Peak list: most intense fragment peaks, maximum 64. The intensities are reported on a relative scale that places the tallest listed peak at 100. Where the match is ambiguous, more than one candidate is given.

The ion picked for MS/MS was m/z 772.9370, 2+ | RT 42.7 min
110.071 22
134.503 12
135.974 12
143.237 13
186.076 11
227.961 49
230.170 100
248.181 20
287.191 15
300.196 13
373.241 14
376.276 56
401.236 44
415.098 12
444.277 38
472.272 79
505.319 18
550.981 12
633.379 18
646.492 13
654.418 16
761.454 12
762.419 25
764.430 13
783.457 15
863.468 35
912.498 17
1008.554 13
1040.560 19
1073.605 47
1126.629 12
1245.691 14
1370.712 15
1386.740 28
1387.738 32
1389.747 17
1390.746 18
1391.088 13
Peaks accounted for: 230.170 [tag ion]; 287.191 [b1]; 373.241 [a2]; 376.276 [y1]; 401.236 [b2]; 444.277 [a3]; 472.272 [b3]; 505.319 [y2]; 633.379 [y3]; 762.419 [y4]; 764.430 [prec-NH3²⁺]; 783.457 [b6]; 863.468 [y5]; 912.498 [b7]; 1040.560 [b8]; 1073.605 [y7]; 1126.629 [y8-H2O]
Leading candidate: [TMT6plex]-GNAPLTEQEK[TMT6plex]
P(correct): 0.99
PTMs: a TMT 6/10/11-plex tag on the N-terminus and a TMT 6/10/11-plex tag on K10
Bond coverage: 8 of 9
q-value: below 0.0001

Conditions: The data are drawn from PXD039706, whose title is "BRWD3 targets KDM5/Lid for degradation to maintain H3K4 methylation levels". The sample was sourced from Drosophila melanogaster. Sample details: material: embryos; time: 18-24 h after egg laying; extract: anti-HA immunoprecipitation; mixed conditions: BRWD3-HA IP and Oregon-R control IP, 3 replicates each. Cleavage enzyme: trypsin. Instrument used: Orbitrap Fusion. Fragmentation used: HCD.